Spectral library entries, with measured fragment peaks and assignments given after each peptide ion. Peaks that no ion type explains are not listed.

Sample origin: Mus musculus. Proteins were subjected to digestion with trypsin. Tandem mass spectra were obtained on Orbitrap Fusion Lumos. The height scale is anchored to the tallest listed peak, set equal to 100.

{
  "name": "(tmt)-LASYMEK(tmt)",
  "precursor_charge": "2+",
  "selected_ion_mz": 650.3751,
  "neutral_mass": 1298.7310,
  "data": [[136.076, 4, "immonium Y"], [230.171, 100, "intact tag"], [315.260, 20, "a1"], [343.255, 25, "b1"], [376.277, 32, "y1"], [386.298, 5, "a2"], [414.292, 17, "b2"], [473.330, 3, "a3"], [483.314, 2, "b3-H2O"], [501.325, 18, "b3"], [505.320, 12, "y2"], [636.360, 12, "y3"], [636.395, 7, "a4"], [646.378, 4, "b4-H2O"], [664.388, 13, "b4"], [767.435, 2, "a5"], [795.429, 8, "b5"], [799.424, 7, "y4"], [886.456, 11, "y5"], [896.477, 3, "a6"], [924.471, 7, "b6"], [957.493, 15, "y6"]]
}
Estimated probability: 0.99